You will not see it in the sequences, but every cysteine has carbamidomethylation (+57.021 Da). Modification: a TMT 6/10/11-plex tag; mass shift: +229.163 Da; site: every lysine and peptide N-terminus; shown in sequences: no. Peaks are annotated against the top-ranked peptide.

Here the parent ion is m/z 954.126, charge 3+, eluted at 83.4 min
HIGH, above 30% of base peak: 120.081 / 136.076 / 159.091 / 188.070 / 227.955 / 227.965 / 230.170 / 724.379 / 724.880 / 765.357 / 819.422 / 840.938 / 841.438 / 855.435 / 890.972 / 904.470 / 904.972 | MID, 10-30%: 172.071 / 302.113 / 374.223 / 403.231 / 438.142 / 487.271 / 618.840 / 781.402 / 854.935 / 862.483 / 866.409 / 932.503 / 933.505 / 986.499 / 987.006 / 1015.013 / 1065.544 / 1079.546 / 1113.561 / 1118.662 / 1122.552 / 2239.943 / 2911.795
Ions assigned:
374.223 → b2
819.422 → b6
932.503 → b7
724.379 → b11^2+
781.402 → b12^2+
854.935 → b13^2+
904.470 → b14^2+
302.113 → y2-NH3
120.081 → imm. F
136.076 → imm. Y
159.091 → imm. W
230.170 → whole tag
855.435 → b13^2+ isotope
904.972 → b14^2+ isotope
933.505 → b7 isotope
Top hit: SGPYGQLFRPDNFVYGQSGAGNNW - 0.90
Mods: only the fixed ones
Theoretical neutral mass: 2859.3568 Da
Matched intensity: 46%
Bonds covered: 7 of 23
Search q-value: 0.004
Source protein: Tubulin beta-3 chain (betaTub60D, P08841)
Residues: 84-107
Organism: Drosophila melanogaster
Specificity: one end was not made by the enzyme
Residues the ladder does not order: S1-G2, P3-Q6, F8-D11, Y15-W24

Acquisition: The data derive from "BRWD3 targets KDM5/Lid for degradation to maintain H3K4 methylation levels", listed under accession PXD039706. Sample: Drosophila melanogaster. Sample details: material: embryos; time: 18-24 h after egg laying; extract: anti-HA immunoprecipitation; mixed conditions: BRWD3-HA IP and Oregon-R control IP, 3 replicates each. The proteins underwent trypsin digestion. Note that the data were acquired on Orbitrap Fusion with HCD fragmentation.